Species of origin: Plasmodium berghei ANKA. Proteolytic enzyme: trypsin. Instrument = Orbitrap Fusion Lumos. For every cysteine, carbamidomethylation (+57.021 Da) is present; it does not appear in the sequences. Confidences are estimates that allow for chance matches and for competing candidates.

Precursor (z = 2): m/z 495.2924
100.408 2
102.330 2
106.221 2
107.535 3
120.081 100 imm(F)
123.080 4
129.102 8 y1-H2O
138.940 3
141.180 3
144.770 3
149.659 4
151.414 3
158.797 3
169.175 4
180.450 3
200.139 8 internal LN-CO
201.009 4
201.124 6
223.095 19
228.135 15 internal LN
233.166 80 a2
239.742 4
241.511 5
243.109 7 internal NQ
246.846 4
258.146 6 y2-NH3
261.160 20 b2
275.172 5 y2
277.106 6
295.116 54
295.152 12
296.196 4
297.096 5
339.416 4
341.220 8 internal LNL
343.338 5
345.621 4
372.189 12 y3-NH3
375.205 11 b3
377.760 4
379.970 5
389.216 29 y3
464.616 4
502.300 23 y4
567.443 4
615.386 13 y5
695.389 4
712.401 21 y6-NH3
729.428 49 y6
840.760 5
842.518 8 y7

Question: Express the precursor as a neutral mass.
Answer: With 1.00728 as the proton mass, (m/z − 1.00728) × 2 = 988.570 Da.

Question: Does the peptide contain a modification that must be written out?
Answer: No reportable modification.

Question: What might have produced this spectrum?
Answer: FLNLLNQK
Certainty: firm

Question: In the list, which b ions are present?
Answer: b2 and b3.

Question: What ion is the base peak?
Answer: The signal at m/z 120.081 corresponds to imm(F), namely the immonium ion of phenylalanine.

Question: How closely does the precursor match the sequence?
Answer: Calculated m/z 495.2926 implies an error of -0.3 ppm.

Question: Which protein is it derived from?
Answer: Ubiquitin specific protease, putative (PBANKA_0416800, A0A509AHY2), residues 1139 to 1146.